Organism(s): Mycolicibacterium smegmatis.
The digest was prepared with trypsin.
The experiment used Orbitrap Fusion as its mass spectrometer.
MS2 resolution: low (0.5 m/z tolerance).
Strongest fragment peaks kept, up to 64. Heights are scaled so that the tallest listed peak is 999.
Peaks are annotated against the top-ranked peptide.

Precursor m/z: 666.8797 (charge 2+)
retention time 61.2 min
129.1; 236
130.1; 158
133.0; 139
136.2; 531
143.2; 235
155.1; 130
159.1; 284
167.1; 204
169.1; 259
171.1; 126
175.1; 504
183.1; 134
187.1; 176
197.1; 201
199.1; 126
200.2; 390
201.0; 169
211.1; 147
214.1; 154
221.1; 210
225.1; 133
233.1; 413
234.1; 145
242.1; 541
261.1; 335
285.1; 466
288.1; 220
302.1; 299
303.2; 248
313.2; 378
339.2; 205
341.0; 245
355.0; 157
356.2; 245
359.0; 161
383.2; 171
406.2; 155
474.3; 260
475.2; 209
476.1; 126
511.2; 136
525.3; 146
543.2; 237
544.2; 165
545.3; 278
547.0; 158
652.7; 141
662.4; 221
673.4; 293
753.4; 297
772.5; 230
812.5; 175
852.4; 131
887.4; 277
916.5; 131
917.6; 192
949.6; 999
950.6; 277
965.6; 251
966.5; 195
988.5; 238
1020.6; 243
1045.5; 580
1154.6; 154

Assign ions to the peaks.
753.4 is y7; 852.4 is y8 +V; 949.6 is y9 +P; 1020.6 is y10 +A; 143.2 is b2 +AA; 200.2 is b3 +G; 313.2 is b4 +L; 129.1 is y1-H2O; 242.1 is y2-H2O; 285.1 is a4; 356.2 is a5; 950.6 is y9+i

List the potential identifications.
AAGLAPVTSSAFIK
Estimated confidence: 0.99
Other candidates: n/a

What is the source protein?
2OG-Fe(II) oxygenase (MSMEI_4568, I7FI13), residues 304 to 317; it is shared, with other genes numbering 1.

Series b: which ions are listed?
b2, b3 and b4.

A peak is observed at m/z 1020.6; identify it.
m/z 1020.6 corresponds to y10, i.e. the last 10 residues (APVTSSAFIK), charge 1+.

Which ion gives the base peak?
You are looking at y9 at m/z 949.6, which corresponds to the last 9 residues (PVTSSAFIK), charge 1+.